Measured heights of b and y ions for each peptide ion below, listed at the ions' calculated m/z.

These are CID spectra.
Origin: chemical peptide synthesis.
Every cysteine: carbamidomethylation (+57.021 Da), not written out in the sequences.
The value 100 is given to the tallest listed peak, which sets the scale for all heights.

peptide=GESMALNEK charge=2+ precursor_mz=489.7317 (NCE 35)
147.11  3 [y1]; 187.07  28 [b2]
274.10  12 [b3]; 276.16  9 [y2]
390.20  44 [y3]; 396.70  25 [y7++]
405.14  14 [b4]; 461.22  9 [y8++]
476.18  17 [b5]; 503.28  36 [y4]
574.32  52 [y5]; 589.27  29 [b6]
703.31  5 [b7]; 705.36  25 [y6]
792.39  100 [y7]; 832.35  5 [b8]

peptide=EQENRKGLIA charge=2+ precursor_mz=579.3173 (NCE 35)
203.14  14 [y2]; 258.11  14 [b2]
386.25  21 [y7++]; 450.77  14 [y8++]
478.25  29 [b8++]; 501.19  7 [b4]
501.34  29 [y5]; 514.80  79 [y9++]
534.79  100 [b9++]; 657.44  21 [y6]
771.48  29 [y7]; 785.39  29 [b6]
842.41  14 [b7]; 900.53  29 [y8]
955.50  7 [b8]

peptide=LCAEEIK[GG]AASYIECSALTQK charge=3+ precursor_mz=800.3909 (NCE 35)
274.12  12 [b2]; 275.17  8 [y2]
280.67  1 [y5++]; 324.19  3 [y6++]
345.16  10 [b3]; 376.22  60 [y3]
404.21  6 [y7++]; 474.20  10 [b4]
479.74  3 [b7++]; 489.30  44 [y4]
515.26  5 [b8++]; 525.27  11 [y9++]
550.77  5 [b9++]; 560.34  25 [y5]
594.29  4 [b10++]; 603.24  29 [b5]
606.80  10 [y10++]; 647.37  32 [y6]
650.32  5 [y11++]; 675.82  16 [b11++]
685.83  21 [y12++]; 716.33  53 [b6]
721.35  18 [y13++]; 732.36  27 [b12++]
807.40  39 [y7]; 842.42  25 [y14++]
876.90  14 [b14++]; 898.96  30 [y15++]
920.42  10 [b15++]; 936.45  100 [y8]
955.93  23 [b16++]; 958.47  21 [b7]
963.49  19 [y16++]; 1012.48  64 [b17++]
1028.01  31 [y17++]; 1029.50  17 [b8]
1049.53  51 [y9]; 1063.00  4 [b18++]
1063.53  93 [y18++]; 1100.54  24 [b9]
1127.03  12 [b19++]; 1143.54  11 [y19++]
1187.57  12 [b10]; 1212.59  9 [y10]
1299.62  14 [y11]; 1350.64  10 [b11]
1370.66  3 [y12]; 1441.70  3 [y13]
1463.72  7 [b12]; 1592.76  1 [b13]

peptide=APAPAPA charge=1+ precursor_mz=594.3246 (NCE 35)
187.11  46 [y2]; 240.13  15 [b3]
258.14  19 [y3]; 337.19  40 [b4]
355.20  96 [y4]; 408.22  100 [b5]
426.23  75 [y5]; 505.28  12 [b6]
523.29  7 [y6]